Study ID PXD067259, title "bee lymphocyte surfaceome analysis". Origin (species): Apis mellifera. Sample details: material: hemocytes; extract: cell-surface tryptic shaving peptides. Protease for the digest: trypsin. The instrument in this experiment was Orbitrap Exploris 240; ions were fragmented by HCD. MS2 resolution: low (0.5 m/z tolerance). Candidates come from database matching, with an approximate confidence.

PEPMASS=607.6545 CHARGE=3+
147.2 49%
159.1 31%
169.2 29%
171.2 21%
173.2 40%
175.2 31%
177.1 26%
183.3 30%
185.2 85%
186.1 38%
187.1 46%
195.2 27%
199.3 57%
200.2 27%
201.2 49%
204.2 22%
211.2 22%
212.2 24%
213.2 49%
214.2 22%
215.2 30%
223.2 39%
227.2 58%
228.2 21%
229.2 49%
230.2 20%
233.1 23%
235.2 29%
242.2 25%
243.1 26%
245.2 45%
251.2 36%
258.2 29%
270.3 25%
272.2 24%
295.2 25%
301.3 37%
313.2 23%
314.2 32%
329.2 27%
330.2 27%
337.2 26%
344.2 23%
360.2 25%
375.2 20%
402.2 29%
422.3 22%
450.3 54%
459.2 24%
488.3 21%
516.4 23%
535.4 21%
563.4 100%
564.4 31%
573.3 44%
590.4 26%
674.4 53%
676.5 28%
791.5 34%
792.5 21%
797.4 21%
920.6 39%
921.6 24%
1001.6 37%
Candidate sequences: {"HGAALLIDEVQTGGGPTGK": "99%"}
Mods: none
Chemical formula: C78H129N23O27
Precursor mass error: -0.6 ppm
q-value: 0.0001
From protein: (S)-3-amino-2-methylpropionate transaminase (LOC408955, A0A7M7R6J8)
Protein positions: 321-339
Organism: Apis mellifera
Precursor neutral mass: 1819.942 Da
Residues the ladder does not order: H1-G2, V10-Q11, G15-T17
Peak assignments:
147.2 49% [y1]
159.1 31% [unknown]
169.2 29% [b4 2+]
171.2 21% [unknown]
173.2 40% [unknown]
175.2 31% [unknown]
177.1 26% [b2-H2O]
183.3 30% [unknown]
185.2 85% [unknown]
186.1 38% [unknown]
187.1 46% [unknown]
195.2 27% [b2]
199.3 57% [unknown]
200.2 27% [unknown]
201.2 49% [unknown]
204.2 22% [y2]
211.2 22% [unknown]
212.2 24% [unknown]
213.2 49% [unknown]
214.2 22% [unknown]
215.2 30% [unknown]
223.2 39% [unknown]
227.2 58% [unknown]
228.2 21% [unknown]
229.2 49% [unknown]
230.2 20% [unknown]
233.1 23% [unknown]
235.2 29% [unknown]
242.2 25% [unknown]
243.1 26% [unknown]
245.2 45% [unknown]
251.2 36% [unknown]
258.2 29% [unknown]
270.3 25% [unknown]
272.2 24% [unknown]
295.2 25% [unknown]
301.3 37% [unknown]
313.2 23% [unknown]
314.2 32% [unknown]
329.2 27% [unknown]
330.2 27% [unknown]
337.2 26% [b4]
344.2 23% [unknown]
360.2 25% [unknown]
375.2 20% [unknown]
402.2 29% [unknown]
422.3 22% [a5]
450.3 54% [b5]
459.2 24% [y5]
488.3 21% [unknown]
516.4 23% [y6]
535.4 21% [a6]
563.4 100% [b6]
564.4 31% [b6 13C]
573.3 44% [y7]
590.4 26% [unknown]
674.4 53% [y8]
676.5 28% [b7]
791.5 34% [b8]
792.5 21% [b8 13C]
797.4 21% [unknown]
920.6 39% [b9]
921.6 24% [b9 13C]
1001.6 37% [unknown]